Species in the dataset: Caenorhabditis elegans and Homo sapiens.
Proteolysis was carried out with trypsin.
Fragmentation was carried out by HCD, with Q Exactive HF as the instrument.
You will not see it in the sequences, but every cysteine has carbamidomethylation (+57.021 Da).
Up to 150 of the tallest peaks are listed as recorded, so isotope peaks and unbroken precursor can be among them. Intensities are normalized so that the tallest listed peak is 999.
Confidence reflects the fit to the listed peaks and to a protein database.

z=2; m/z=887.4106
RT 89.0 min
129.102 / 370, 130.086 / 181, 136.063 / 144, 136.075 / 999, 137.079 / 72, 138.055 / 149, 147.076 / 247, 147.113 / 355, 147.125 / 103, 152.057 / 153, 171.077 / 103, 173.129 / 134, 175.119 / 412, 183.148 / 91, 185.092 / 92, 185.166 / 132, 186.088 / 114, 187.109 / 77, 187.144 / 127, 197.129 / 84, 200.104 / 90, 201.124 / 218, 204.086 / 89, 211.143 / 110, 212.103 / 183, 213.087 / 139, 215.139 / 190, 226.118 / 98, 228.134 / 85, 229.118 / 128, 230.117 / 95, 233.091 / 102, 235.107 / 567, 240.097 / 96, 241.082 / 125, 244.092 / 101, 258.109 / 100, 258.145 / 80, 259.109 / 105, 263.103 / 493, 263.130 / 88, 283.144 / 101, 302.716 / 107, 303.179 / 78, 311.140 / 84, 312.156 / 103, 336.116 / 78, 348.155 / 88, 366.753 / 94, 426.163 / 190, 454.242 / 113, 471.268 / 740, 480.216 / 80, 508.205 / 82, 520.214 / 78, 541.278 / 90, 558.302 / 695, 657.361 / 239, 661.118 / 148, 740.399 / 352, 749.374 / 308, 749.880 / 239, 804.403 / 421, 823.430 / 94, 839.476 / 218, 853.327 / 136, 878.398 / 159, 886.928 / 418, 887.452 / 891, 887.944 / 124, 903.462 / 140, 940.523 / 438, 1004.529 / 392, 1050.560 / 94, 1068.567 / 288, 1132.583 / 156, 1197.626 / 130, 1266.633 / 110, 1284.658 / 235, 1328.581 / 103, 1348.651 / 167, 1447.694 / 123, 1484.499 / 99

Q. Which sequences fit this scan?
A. DFYSEQTVM[+15.9949]VSPAQR
Confidence: high, 99%

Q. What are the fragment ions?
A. y1 at 175.119; y2 at 303.179; y4 at 471.268; y5 at 558.302; y6 at 657.361; y7 at 804.403; y8 at 903.462; y9 at 1004.529; y10 at 1132.583; y12 at 1348.651; b2 at 263.103; b3 at 426.163; y4-NH3 at 454.242; y5-NH3 at 541.278; y8-CH4SO at 839.476; y9-CH4SO at 940.523; y11-CH4SO at 1197.626; y12-CH4SO at 1284.658; b7-H2O at 853.327; a2 at 235.107; prec-H2O²⁺ at 878.398; int(TV-CO) at 173.129; int(SP) at 185.092; int(VS) at 187.109; int(AQ) at 200.104; int(TV) at 201.124; int(EQ-H2O) at 240.097; int(EQ) at 258.109; int(FY-CO) at 283.144; int(FY) at 311.140; int(YSEQ) at 508.205; imm(Y) at 136.075; imm(Y)+i at 137.079

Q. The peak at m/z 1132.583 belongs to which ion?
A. Peak at m/z 1132.583, assigned y10: the last 10 residues (QTVMVSPAQR), charge 1+.

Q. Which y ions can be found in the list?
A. y1, y2, y4, y5, y6, y7, y8, y9, y10 and y12.

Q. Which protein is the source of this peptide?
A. Neuroblastoma-amplified sequence (smgl-1, P90841, Caenorhabditis elegans), residues 370 to 384.